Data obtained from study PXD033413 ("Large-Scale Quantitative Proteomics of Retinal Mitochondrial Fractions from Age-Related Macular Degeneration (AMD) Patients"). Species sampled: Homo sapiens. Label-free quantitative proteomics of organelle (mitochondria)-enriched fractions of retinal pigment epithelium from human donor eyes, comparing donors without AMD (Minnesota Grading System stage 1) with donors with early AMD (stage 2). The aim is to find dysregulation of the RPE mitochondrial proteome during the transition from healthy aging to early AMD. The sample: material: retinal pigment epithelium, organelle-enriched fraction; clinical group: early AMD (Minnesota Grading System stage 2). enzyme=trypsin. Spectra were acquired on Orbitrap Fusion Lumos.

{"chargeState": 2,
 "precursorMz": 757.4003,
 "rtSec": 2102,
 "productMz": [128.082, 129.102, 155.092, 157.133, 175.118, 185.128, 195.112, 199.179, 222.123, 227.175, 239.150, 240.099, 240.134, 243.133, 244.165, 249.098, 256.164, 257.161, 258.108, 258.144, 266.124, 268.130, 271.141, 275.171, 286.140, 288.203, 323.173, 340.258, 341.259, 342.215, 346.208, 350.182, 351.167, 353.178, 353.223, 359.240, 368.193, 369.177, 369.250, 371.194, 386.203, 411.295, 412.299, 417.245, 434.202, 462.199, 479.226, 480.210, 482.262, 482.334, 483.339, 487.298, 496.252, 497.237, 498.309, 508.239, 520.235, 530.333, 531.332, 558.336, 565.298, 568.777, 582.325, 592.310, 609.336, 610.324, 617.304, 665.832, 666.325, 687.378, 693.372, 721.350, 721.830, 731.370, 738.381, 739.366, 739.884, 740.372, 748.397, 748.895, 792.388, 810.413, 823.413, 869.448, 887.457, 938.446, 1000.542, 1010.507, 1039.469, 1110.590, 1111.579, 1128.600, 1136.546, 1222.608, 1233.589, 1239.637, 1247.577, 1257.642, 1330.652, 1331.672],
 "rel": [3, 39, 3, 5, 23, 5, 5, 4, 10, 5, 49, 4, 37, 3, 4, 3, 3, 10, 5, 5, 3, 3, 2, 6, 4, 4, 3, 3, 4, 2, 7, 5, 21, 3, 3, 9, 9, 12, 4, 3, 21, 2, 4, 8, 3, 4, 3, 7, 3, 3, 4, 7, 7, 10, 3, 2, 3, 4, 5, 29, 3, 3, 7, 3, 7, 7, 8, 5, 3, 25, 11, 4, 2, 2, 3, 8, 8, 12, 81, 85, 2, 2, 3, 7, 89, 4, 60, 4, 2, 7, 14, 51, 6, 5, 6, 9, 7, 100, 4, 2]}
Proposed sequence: QKEQLEAEAQALR (almost certain)
PTMs: none
Molecular formula: C63H108N20O23
Explained intensity: 73%
Bonds covered: 11 of 12
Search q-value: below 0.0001
Precursor neutral mass: 1512.786 Da
Fragment assignments: y11 at 1257.642; y8 at 887.457; parent-NH3^2 at 748.895; parent-H2O^2 at 748.397; y9 at 1000.542; y10 at 1128.600; b2-H2O at 239.150; b2-NH3 at 240.134; y5 at 558.336; y6 at 687.378; y1 at 175.118; b3 at 386.203; y10-NH3 at 1111.579; b3-NH3 at 369.177; y12^2 at 693.372; b2 at 257.161; b4-NH3 at 497.237; y3 at 359.240; y11-H2O at 1239.637; b3-H2O at 368.193; b6-NH3 at 739.366; b5-H2O at 609.336; y4 at 487.298; b4-H2O at 496.252; y10-H2O at 1110.590; b5-NH3 at 610.324; y8-H2O at 869.448; internal AL-CO at 157.133; internal KE at 258.144; internal AL at 185.128; internal EQ at 258.108; y2 at 288.203; internal EQ-H2O at 240.099; b6-H2O at 738.381; y7-NH3^2 at 371.194; internal LE at 243.133; y3-NH3 at 342.215; internal AQA at 271.141